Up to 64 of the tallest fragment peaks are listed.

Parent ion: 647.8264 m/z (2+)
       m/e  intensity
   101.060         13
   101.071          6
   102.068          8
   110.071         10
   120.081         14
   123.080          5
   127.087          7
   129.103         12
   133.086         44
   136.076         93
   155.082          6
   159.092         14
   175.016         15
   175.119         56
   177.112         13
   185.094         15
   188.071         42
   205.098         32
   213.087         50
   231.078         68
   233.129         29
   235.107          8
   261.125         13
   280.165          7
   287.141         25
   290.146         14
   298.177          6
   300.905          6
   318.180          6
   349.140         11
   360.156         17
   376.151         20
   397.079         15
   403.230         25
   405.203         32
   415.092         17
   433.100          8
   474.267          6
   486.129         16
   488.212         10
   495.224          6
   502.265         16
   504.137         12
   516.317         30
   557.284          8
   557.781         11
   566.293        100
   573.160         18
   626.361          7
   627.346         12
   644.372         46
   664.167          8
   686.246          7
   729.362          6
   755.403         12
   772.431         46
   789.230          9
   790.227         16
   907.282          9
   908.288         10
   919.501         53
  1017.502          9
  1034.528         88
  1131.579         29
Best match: YPDFQQLLN[Deamidated]R
Assignment confidence: firm
Mods: deamidation on N9
Formula: C59H87N15O18
Theoretical neutral mass: 1293.6354 Da
Error: +2.2 ppm
Share of listed intensity explained: 59%
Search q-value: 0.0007
Measured neutral mass: 1293.638 Da
Assigned peaks:
101.07  immonium Q
120.08  immonium F
136.08  immonium Y
175.12  y1
185.09  int. PD-CO
213.09  int. PD
233.13  a2
261.13  b2
290.15  y2
360.16  int. PDF
376.15  b3
403.23  y3
488.21  int. PDFQ
516.32  y4
557.28  y9-H2O 2+
557.78  y9-NH3 2+
566.29  y9 2+
627.35  y5-NH3
644.37  y5
729.36  int. PDFQQL
755.40  y6-NH3
772.43  y6
919.50  y7
1017.50  y8-NH3
1034.53  y8
1131.58  y9

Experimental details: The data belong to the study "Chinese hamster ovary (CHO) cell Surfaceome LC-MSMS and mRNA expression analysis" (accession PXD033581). The biological material was derived from Cricetulus griseus. The peptides come from proteins digested with trypsin. Measured on Q Exactive HF-X.